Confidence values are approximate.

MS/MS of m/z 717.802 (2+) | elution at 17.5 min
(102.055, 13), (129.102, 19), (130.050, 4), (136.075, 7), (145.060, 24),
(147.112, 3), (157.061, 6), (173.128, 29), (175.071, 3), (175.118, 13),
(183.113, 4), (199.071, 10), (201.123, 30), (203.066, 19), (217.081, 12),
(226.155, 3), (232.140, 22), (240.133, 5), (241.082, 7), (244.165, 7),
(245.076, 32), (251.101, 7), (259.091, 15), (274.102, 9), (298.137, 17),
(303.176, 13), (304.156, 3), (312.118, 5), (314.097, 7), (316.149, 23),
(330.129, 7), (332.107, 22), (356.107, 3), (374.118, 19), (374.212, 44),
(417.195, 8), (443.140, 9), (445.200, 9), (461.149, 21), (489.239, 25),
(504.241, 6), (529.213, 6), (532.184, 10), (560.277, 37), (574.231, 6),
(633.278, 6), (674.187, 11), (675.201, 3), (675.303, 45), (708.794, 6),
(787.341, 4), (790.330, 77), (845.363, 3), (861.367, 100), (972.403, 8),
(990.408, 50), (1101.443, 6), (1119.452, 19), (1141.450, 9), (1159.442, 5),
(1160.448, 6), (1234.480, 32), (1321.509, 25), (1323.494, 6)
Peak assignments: y1 +R 175.118; y2 +G 232.140; y3 +A 303.176; y4 +A 374.212; y5 +D 489.239; y6 +A 560.277; y7 +D 675.303; y8 +D 790.330; y9 +A 861.367; y10 +E 990.408; y11 +E 1119.452; y12 +D 1234.480; y13 +S 1321.509; b2 +IS 201.123; b3 +D 316.149; b5 +EE 574.231; y10-H2O 972.403; y11-H2O 1101.443; b2-H2O 183.113; b3-H2O 298.137; a2 173.128; p-H2O++ 708.794; internal SD-CO 175.071; internal SD 203.066; internal DE-CO 217.081; internal EE-H2O 241.082; internal DE 245.076; internal EE 259.091; internal EEA-H2O 312.118; internal SDE-H2O 314.097; internal EEA 330.129; internal SDE 332.107; internal DEE-H2O 356.107; internal DEE 374.118; internal SDEE 461.149; immonium E 102.055
Call: ISDEEADDADAAGR
Probability: 99%
Next best: n/a
Formula: C55H87N17O28 | Theoretical neutral mass: 1433.5906 Da | Backbone bonds with an ion: 13 of 13 | Protein's organism: Homo sapiens | Precursor neutral mass: 1433.589 Da | Order not shown by the fragments: none

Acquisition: Source organism: Homo sapiens. Sample conditions: strain: K562; treatment: none (nuclear proteome); extract: nuclear extract, FASP digest; method: label-free, SAX fractionation; fraction: SAX pH 3. The digesting enzyme was trypsin. The peptide ions were fragmented by HCD.